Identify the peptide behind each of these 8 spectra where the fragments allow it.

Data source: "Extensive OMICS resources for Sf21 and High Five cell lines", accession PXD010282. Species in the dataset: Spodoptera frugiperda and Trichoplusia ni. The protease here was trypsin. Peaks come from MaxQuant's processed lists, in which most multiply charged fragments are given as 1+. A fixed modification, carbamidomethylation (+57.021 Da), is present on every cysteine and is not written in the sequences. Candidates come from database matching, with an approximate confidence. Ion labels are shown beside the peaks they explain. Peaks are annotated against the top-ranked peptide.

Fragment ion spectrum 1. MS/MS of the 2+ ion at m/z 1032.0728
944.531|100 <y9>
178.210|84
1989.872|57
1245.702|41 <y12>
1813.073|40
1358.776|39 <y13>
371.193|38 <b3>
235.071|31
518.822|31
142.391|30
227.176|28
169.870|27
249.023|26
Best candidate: LEQVAYLTTVSQPLVAAMK with an M+1 precursor
How sure: weak

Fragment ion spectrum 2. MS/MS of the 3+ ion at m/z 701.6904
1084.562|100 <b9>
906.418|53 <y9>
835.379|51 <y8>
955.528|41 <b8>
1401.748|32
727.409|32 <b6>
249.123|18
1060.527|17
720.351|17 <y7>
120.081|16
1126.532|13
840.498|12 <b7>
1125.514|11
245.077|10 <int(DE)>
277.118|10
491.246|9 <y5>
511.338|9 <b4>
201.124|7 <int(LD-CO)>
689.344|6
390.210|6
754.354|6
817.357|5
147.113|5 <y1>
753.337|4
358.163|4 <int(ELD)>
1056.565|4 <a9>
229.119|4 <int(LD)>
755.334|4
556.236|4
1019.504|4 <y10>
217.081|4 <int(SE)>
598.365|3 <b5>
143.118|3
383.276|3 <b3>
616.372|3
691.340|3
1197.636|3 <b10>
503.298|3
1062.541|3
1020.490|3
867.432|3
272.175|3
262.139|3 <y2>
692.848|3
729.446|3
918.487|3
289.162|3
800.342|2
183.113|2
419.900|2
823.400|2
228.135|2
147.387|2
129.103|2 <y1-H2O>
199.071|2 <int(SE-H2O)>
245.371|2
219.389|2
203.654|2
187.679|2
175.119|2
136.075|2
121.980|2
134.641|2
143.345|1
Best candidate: RLLQSELDELAN[Deamidated]TQGTADK
How sure: very strong
Monoisotopic mass: 2102.0491 Da

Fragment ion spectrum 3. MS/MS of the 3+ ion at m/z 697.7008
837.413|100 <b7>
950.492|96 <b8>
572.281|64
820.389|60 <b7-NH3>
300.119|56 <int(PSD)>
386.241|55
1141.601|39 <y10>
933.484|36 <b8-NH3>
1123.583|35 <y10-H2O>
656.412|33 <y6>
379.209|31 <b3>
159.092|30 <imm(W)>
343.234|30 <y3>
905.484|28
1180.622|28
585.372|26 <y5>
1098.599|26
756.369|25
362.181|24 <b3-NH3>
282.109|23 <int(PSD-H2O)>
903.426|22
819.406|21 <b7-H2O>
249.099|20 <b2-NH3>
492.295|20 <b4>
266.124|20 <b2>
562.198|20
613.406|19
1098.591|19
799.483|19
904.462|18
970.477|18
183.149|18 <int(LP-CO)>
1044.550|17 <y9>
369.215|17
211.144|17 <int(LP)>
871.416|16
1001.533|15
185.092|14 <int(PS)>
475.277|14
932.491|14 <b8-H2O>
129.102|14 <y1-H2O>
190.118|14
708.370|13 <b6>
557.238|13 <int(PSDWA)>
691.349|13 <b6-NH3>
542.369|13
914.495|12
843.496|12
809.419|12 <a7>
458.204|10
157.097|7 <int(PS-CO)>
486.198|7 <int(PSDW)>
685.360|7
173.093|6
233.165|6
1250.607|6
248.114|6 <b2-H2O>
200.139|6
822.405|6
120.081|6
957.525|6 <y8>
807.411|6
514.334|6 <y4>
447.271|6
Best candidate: QHLLSEELPSDWAAK[Carbamyl]PVK
How sure: weak
Runners-up: QHLLSEELPSDWAAKPVK[Carbamyl] [very weak]
The fragments leave the site open.
From protein: Protein disulfide-isomerase (LOC113501048, A0A7E5WAY7)

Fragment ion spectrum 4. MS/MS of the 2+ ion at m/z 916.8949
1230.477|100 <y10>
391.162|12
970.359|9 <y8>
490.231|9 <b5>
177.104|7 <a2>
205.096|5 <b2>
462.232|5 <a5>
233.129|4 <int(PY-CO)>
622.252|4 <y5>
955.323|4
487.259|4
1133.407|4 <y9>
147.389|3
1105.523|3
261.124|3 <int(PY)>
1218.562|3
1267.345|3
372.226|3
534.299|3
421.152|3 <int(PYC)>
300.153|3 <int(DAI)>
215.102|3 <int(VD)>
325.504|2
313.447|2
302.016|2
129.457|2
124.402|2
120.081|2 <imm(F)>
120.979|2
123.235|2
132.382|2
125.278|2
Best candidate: GFVDAIPYCSTCGEEK
How sure: strong
Monoisotopic mass: 1831.7757 Da

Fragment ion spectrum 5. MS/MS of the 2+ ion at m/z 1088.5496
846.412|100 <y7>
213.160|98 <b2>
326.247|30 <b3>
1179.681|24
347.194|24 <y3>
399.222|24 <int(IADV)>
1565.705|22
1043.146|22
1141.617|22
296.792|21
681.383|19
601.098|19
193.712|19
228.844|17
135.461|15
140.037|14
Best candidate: VLIADVDCVQSKPICEAEK with an M+2 precursor
How sure: weak

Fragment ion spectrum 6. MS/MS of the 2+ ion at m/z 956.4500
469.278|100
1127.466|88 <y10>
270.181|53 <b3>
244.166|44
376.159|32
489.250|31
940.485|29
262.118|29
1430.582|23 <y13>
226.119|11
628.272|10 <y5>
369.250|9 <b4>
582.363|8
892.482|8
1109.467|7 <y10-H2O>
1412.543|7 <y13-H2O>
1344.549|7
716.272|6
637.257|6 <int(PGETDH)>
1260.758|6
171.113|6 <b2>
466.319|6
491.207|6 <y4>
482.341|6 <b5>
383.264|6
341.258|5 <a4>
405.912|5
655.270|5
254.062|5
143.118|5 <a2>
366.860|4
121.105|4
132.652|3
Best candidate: GLVVLSSEPGETDHN[Deamidated]NDK
How sure: moderate
Runners-up: GLVVLSSEPGETDHNN[Deamidated]DK [very weak]
The fragments leave the site open.

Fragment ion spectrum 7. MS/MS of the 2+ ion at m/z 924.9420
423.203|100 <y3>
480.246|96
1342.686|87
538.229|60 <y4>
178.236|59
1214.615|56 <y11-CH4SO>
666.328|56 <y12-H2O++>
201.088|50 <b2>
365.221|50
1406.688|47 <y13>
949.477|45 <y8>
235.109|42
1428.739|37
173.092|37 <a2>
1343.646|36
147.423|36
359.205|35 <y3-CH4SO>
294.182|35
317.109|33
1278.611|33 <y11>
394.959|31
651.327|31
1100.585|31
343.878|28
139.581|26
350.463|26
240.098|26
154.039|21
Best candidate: EALEGANTNAQVLN[Deamidated]TM[Oxidation]R
How sure: strong
Monoisotopic mass: 1847.8683 Da

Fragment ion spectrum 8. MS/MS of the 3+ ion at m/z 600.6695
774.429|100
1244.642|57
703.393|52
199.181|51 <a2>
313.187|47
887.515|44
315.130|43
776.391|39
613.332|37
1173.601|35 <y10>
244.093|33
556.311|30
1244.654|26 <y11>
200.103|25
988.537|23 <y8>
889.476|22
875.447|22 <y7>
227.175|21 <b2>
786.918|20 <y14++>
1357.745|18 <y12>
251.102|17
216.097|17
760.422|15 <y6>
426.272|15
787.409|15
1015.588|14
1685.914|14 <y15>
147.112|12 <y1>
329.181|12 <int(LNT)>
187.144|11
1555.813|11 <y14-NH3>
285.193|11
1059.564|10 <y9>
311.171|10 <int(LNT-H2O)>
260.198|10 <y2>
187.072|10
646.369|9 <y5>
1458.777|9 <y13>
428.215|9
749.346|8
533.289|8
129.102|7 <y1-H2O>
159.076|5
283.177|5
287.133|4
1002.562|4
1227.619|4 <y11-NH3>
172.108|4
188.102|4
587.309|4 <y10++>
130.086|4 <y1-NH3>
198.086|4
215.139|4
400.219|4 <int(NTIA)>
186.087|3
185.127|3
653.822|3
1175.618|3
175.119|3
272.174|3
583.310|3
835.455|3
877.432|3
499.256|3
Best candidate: ILNTIANAIDNKEELK with an M+1 precursor
How sure: very strong
Monoisotopic mass: 1797.9836 Da | From protein: Sorting nexin-29-like (LOC113504556, A0A7E5WPR7)